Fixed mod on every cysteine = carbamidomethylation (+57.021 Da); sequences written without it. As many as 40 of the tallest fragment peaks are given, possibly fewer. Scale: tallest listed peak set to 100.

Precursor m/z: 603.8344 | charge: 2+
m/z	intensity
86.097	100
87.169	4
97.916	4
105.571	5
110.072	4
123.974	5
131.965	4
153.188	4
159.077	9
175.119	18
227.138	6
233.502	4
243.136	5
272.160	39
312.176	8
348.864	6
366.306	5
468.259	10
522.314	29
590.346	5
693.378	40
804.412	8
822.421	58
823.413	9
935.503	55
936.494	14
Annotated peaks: {"175.12": "y1", "312.18": "y2", "522.31": "y4", "693.38": "y6", "822.42": "y7", "935.50": "y8", "468.26": "y8 2+", "159.08": "b2", "272.16": "b3", "804.41": "y7-H2O", "243.14": "internal LE", "86.10": "imm L/I", "110.07": "imm H"}
Putative IDs: {"TGILEGNPIHR": "99%"}
Modified residues: none; Molecular formula: C52H87N17O16; Calculated mass: 1205.6517 Da; Share of listed intensity explained: 84%; Organism: Anaerostipes caccae

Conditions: The study's record names Anaerostipes caccae and Pseudoramibacter alactolyticus. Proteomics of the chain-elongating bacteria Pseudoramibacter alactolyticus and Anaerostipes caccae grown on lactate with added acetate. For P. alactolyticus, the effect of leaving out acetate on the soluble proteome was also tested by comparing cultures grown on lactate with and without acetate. Proteins were cut into peptides with trypsin. Instrument: Q Exactive; fragmentation: HCD.